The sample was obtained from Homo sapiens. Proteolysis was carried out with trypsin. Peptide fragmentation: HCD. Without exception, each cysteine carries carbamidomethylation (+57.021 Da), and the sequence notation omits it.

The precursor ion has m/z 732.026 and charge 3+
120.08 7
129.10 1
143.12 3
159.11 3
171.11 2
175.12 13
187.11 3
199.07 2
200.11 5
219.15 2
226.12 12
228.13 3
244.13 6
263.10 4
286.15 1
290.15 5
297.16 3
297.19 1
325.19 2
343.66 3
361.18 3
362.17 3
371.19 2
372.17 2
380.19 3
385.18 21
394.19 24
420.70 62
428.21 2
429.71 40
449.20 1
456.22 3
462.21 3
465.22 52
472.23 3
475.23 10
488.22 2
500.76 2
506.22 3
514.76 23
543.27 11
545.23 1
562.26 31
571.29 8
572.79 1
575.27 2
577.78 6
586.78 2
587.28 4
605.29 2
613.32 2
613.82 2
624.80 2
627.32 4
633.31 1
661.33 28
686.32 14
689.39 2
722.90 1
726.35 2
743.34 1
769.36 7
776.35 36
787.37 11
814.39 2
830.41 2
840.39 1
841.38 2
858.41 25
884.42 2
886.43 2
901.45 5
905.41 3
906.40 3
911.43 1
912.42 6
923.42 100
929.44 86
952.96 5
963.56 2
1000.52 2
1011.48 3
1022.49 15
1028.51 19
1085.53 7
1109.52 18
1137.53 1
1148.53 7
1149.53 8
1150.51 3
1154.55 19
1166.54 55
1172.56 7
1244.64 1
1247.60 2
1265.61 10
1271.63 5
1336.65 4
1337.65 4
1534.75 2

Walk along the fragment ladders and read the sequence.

For the precursor at m/z 732.026 in charge state 3+, the neutral mass is 2193.056 Da.

y ions: C-terminus first, starting mass water plus a proton (19.018):
y1 175.12: +156.10 = R
y2 290.15: +115.03 = D
y3 361.18: +71.03 = A
y4 475.23: +114.05 = N
y5 562.26: +87.03 = S
y6 661.33: +99.07 = V
y7 776.35: +115.02 = D
y8 923.42: +147.07 = F
y9 1022.49: +99.07 = V
y10 1109.52: +87.03 = S
y11 1166.54: +57.02 = G
y12 1265.61: +99.07 = V
y13 1336.65: +71.04 = A
Difference between MH+ and the last y ion: 857.41 = an unread stretch

In the b series, reading runs from the N-terminus and begins at a proton (1.007):
b? 200.11: +199.10 = a gap that fits A + Q (order open)
b? 472.23: +272.12 = an unread stretch
b? 571.29: +99.06 = V
b? 686.32: +115.03 = D
b? 787.37: +101.05 = T
b? 858.41: +71.04 = A
b? 929.44: +71.03 = A
b? 1028.51: +99.07 = V
b? 1085.53: +57.02 = G
b? 1172.56: +87.03 = S
b? 1271.63: +99.07 = V

Sequence with mass gaps: <199.10><272.12>VDTAAVGSVFDVSNADR.

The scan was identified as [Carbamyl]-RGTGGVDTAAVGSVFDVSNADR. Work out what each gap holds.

199.10 Da is [Carbamyl]-R, whose residues add up to 199.107.
272.12 Da is GTGG, whose residues add up to 272.112.
Calculated mass 2193.041 Da; observed 2193.056 Da.

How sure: very high, 99%
Peak annotations:
m/z 120.08: imm. F
m/z 143.12: int(AV-CO)
m/z 159.11: int(SV-CO)
m/z 171.11: int(AV)
m/z 175.12: y(1)
m/z 187.11: int(SV)
m/z 200.11: b(1)
m/z 226.12: int(TAA-H2O)
m/z 228.13: int(AVG)
m/z 244.13: int(TAA)
m/z 263.10: int(FD)
m/z 286.15: b(6) 2+
m/z 290.15: y(2)
m/z 343.66: b(7) 2+
m/z 361.18: y(3)
m/z 362.17: int(VFD)
m/z 385.18: b(8)-H2O 2+
m/z 394.19: b(8) 2+
m/z 420.70: b(9)-H2O 2+
m/z 429.71: b(9) 2+
m/z 449.20: int(SVFD)
m/z 456.22: b(10)-H2O 2+
m/z 462.21: y(8) 2+
m/z 465.22: b(10) 2+
m/z 472.23: b(5)
m/z 475.23: y(4)
m/z 514.76: b(11) 2+
m/z 543.27: b(12) 2+
m/z 545.23: y(5)-NH3
m/z 562.26: y(5)
m/z 571.29: b(6)
m/z 577.78: b(13)-H2O 2+
m/z 586.78: b(13) 2+
m/z 627.32: b(14)-H2O 2+
m/z 633.31: y(12) 2+
m/z 661.33: y(6)
m/z 686.32: b(7)
m/z 769.36: b(8)-H2O
m/z 776.35: y(7)
m/z 787.37: b(8)
m/z 830.41: a(9)
m/z 840.39: b(9)-H2O
m/z 841.38: b(9)-NH3
m/z 858.41: b(9)
m/z 901.45: a(10)
m/z 905.41: y(8)-H2O
m/z 906.40: y(8)-NH3
m/z 911.43: b(10)-H2O
m/z 912.42: b(10)-NH3
m/z 923.42: y(8)
m/z 929.44: b(10)
m/z 952.96: b(20) 2+
m/z 1000.52: a(11)
m/z 1011.48: b(11)-NH3
m/z 1022.49: y(9)
m/z 1028.51: b(11)
m/z 1085.53: b(12)
m/z 1109.52: y(10)
m/z 1148.53: y(11)-H2O
m/z 1149.53: y(11)-H2O isotope
m/z 1154.55: b(13)-H2O
m/z 1166.54: y(11)
m/z 1172.56: b(13)
m/z 1247.60: y(12)-H2O
m/z 1265.61: y(12)
m/z 1271.63: b(14)
m/z 1336.65: y(13)
m/z 1337.65: y(13) isotope